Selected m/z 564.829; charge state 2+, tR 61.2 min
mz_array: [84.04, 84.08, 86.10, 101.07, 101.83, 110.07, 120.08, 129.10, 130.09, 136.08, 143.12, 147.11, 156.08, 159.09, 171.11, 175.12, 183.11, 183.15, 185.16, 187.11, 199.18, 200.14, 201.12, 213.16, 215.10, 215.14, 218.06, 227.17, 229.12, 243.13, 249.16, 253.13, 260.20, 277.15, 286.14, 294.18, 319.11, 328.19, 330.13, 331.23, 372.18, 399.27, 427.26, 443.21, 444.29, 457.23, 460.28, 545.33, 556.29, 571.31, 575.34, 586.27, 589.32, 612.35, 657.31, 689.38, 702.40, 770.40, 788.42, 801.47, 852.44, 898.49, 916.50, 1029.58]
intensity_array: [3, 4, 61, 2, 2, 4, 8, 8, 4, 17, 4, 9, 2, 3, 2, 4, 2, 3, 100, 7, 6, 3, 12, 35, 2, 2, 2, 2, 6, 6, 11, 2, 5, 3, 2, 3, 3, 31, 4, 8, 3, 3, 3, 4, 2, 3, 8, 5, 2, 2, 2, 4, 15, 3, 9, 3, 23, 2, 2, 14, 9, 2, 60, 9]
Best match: VLDVLEEALK, 0.99
PTMs: none; Elemental formula: C51H89N11O17; Calculated monoisotopic mass: 1127.6438 Da; Share of listed intensity explained: 76%; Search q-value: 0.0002; Source protein: Alanine--glyoxylate aminotransferase (PSYICH_LOCUS15400, A0A9P0DAQ4); Location: 370-379; Taxon: Psylliodes chrysocephalus; Observed mass: 1127.643 Da; Order not shown by the fragments: none
Fragment assignments: 185.16: a2; 86.10: imm(L/I); 916.50: y8; 213.16: b2; 328.19: b3; 702.40: y6; 589.32: y5; 801.47: y7; 201.12: int(LD-CO); 147.11: y1; 1029.58: y9; 460.28: y4; 331.23: y3; 129.10: y1-H2O; 187.11: int(DV-CO); 229.12: int(LD); 243.13: int(LE); 260.20: y2; 130.09: y1-NH3; 84.08: imm(K-NH3); 330.13: int(EEA); 457.23: int(DVLE); 372.18: int(LEE); 84.04: imm(E-H2O); 427.26: b4; 215.10: int(DV); 215.14: int(LE-CO); 571.31: y5-H2O; 898.49: y8-H2O

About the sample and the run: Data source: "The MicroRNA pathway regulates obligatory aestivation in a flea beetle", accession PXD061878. In terms of species, the sample is from Psylliodes chrysocephalus. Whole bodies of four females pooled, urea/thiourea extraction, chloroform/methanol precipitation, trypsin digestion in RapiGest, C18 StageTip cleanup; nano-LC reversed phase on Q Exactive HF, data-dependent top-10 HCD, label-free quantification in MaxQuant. Sample details: material: whole body, adult females (pool of 4). Digestion: trypsin. Note that fragmentation was by HCD.